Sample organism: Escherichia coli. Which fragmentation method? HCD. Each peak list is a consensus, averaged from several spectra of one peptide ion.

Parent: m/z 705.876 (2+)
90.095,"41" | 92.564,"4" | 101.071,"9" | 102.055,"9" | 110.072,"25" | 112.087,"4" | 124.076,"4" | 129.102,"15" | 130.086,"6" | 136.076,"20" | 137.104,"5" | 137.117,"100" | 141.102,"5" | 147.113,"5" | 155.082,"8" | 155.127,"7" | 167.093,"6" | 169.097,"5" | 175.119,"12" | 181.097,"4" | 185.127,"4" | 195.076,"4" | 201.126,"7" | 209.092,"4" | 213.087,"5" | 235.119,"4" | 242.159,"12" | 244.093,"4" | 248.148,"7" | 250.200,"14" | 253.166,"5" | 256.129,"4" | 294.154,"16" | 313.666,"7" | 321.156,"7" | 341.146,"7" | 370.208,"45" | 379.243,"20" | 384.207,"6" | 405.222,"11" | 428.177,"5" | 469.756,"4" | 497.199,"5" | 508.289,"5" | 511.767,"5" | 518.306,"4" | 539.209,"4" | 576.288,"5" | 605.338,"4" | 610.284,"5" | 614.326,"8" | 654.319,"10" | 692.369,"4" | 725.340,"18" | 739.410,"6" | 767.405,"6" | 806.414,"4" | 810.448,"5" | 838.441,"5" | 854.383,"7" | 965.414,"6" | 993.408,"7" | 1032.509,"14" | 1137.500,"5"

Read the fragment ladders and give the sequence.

Charge 2+ and m/z 705.876 put the neutral mass of the precursor at 1409.737 Da.

Start at 19.018 (water plus a proton) and follow the y series from the C-terminus:
y1 155.127: +136.109 = K(+8.01)
y2 242.159: +87.032 = S
y3 405.222: +163.063 = Y
y4 518.306: +113.084 = L/I
y6 692.369: +174.063 = a gap that could be A + C, or S + S
y(n) 1032.509: +340.140 = a gap (residues unknown)
What is left from the last y ion to MH+: 378.24 = a gap (residues unknown)

b ions in order from the N-terminus, measured from a proton (1.007):
b(n) 250.200: +249.193 = a gap (residues unknown)
b(n) 379.243: +129.043 = E
b(n) 605.338: +226.095 = a gap that could be E + P
b(n) 806.414: +201.076 = a gap that could be N + S

From b 605.338, y 692.369 and the neutral mass: 114.04 = N
From b 806.414, y 692.369 and the neutral mass: 87.03 = S
From b 806.414, y 518.306 and the neutral mass: 87.03 = S

Reading, N- to C-terminus: [249.193 Da]E[226.095 Da]NSSLYSK[Label:13C(6)15N(2)] (unresolved stretches are given as masses). Each L may be isoleucine.

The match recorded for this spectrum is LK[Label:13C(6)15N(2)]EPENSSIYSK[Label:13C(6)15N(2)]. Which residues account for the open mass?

The gap of 249.193 is LK[Label:13C(6)15N(2)], calculated 249.193.
The gap of 226.095 is PE, calculated 226.095.
Peptide mass: 1409.737 Da (calculated).

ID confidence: 0.99
Annotated peaks: y1 = 155.127; y2 = 242.159; y3 = 405.222; y4 = 518.306; y6 = 692.369; y9 = 1032.509; b2 = 250.200; b3 = 379.243; b5 = 605.338; b7 = 806.414; y1-H2O = 137.117; E immonium = 102.055; Y immonium = 136.076